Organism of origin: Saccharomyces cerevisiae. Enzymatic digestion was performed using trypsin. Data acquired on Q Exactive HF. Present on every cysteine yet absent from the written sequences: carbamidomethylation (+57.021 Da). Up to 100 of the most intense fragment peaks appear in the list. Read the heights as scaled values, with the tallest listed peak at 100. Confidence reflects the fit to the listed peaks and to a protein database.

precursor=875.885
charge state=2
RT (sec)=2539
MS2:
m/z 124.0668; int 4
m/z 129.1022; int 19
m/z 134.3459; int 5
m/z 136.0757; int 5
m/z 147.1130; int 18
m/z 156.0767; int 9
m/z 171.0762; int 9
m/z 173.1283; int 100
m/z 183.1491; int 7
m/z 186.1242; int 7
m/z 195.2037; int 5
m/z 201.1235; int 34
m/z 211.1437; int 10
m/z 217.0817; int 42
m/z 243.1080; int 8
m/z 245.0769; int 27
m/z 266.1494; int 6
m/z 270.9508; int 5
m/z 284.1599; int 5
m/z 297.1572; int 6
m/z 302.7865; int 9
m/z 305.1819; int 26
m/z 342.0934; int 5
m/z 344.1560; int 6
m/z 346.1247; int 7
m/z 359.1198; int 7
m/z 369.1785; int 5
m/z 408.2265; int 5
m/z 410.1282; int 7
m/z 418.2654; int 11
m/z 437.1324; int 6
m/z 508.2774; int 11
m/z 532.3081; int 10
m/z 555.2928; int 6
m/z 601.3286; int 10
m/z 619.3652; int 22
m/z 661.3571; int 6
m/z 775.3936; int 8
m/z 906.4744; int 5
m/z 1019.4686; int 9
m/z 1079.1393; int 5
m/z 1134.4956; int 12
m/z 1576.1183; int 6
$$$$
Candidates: {"SITDEADEDNENLSAK": "secure"}
Formula: C69H111N19O34; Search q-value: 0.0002; Protein: Protein MLP1 (MLP1, Q02455); Location: 366-381; Species: Saccharomyces cerevisiae
Explained peaks: {"129.10": "y1-H2O", "147.11": "y1", "173.13": "a2", "201.12": "b2", "217.08": "int. TD", "245.08": "int. DE", "284.16": "b3-H2O", "305.18": "y3", "346.12": "int. TDE", "359.12": "int. EDN", "418.27": "y4", "532.31": "y5", "661.36": "y6", "775.39": "y7", "1019.47": "y9", "1134.50": "y10"}